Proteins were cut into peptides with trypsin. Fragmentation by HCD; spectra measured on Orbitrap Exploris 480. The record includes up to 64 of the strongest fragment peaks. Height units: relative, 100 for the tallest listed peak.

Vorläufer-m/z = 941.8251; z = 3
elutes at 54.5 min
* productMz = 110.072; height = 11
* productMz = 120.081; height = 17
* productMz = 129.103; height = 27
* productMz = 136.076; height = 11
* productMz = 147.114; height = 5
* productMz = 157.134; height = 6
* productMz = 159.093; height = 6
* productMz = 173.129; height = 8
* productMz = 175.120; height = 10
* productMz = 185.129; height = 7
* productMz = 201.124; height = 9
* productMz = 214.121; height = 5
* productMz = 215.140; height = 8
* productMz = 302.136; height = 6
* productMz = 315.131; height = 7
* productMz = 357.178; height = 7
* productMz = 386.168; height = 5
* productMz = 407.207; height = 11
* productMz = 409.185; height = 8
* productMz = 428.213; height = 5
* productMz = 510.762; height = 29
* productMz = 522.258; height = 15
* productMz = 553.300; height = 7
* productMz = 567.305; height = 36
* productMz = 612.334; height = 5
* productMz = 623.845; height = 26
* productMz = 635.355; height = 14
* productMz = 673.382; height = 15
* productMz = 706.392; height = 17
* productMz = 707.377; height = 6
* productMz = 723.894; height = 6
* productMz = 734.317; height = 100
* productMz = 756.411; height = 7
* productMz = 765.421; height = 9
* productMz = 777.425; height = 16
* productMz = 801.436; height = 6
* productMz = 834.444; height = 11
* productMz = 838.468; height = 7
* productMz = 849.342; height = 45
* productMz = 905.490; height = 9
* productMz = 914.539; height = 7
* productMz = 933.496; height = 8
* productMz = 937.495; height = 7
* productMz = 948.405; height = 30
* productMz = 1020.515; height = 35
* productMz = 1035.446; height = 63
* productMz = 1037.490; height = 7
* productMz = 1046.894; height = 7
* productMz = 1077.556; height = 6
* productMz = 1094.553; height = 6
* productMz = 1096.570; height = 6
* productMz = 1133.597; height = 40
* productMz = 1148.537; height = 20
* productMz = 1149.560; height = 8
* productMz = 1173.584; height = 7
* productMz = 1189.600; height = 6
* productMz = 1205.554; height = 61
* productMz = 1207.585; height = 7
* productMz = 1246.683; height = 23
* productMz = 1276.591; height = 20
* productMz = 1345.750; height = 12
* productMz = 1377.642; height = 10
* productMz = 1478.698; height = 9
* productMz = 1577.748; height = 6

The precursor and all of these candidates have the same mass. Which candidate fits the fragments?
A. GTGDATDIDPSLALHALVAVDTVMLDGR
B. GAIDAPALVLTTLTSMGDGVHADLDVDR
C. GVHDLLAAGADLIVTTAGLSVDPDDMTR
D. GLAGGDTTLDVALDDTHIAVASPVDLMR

It is C, GVHDLLAAGADLIVTTAGLSVDPDDMTR.

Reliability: 90%
Annotation: 110.072 [immonium H] | 129.103 [a2] | 157.134 [internal LA-CO] | 173.129 [internal VT-CO] | 175.120 [y1] | 185.129 [internal LA] | 201.124 [internal VT] | 302.136 [internal SVD] | 315.131 [internal AGAD] | 357.178 [internal GADL] | 407.207 [y3] | 409.185 [b4] | 510.762 [b11++] | 567.305 [b12++] | 623.845 [b13++] | 635.355 [b6] | 673.382 [b14++] | 706.392 [b7] | 723.894 [b15++] | 734.317 [y6] | 765.421 [b16-H2O++] | 777.425 [b8] | 834.444 [b9] | 838.468 [b18++] | 849.342 [y7] | 905.490 [b10] | 948.405 [y8] | 1020.515 [b11] | 1035.446 [y9] | 1133.597 [b12] | 1148.537 [y10] | 1205.554 [y11] | 1246.683 [b13] | 1276.591 [y12] | 1345.750 [b14] | 1377.642 [y13] | 1478.698 [y14] | 1577.748 [y15]